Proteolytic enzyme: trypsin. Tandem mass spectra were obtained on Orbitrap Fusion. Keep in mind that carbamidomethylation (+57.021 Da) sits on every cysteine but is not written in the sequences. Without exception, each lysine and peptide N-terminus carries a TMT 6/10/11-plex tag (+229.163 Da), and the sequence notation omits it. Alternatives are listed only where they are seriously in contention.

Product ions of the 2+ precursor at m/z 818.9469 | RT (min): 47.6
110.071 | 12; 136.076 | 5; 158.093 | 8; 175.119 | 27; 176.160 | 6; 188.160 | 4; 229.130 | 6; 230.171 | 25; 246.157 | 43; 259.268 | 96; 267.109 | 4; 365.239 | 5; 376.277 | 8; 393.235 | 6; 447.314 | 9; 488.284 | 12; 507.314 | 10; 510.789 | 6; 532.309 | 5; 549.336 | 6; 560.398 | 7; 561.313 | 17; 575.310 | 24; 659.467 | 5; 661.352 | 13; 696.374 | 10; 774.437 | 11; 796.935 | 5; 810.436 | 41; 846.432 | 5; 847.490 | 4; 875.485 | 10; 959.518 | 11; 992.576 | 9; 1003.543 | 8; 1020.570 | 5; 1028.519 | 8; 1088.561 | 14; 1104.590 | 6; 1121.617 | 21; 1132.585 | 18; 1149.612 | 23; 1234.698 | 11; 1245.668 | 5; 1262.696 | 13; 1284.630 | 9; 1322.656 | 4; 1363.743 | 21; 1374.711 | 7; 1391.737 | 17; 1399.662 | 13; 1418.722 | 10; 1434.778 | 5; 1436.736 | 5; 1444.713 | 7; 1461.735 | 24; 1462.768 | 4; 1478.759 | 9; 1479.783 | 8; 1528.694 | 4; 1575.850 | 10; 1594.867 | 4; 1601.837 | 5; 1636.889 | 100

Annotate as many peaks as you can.
175.119 = y1, 246.157 = y2, 488.284 = y4, 846.432 = y7, 959.518 = y8, 1088.561 = y9, 393.235 = b1, 549.336 = b2, 1020.570 = b6, 510.789 = b6(2+), 1149.612 = b7, 575.310 = b7(2+), 1262.696 = b8, 1391.737 = b9, 696.374 = b9(2+), 1462.768 = b10, 158.093 = y1-NH3, 229.130 = y2-NH3, 532.309 = b2-NH3, 661.352 = b3-NH3, 774.437 = b4-NH3, 875.485 = b5-NH3, 1003.543 = b6-NH3, 1132.585 = b7-NH3, 1245.668 = b8-NH3, 1374.711 = b9-NH3, 365.239 = a1, 992.576 = a6, 1121.617 = a7, 1234.698 = a8, 1363.743 = a9, 1434.778 = a10, 810.436 = prec-NH3(2+), 1636.889 = prec, 136.076 = imm(Y), 230.171 = cleaved tag

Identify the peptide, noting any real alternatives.
YRELTQEIEAR
Reliability: 0.99

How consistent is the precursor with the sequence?
The expected m/z is 818.9464, making the error +0.6 ppm.

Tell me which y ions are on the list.
y1, y2, y4, y7, y8 and y9.

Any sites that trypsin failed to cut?
The chain stayed uncut after R2, which makes 1.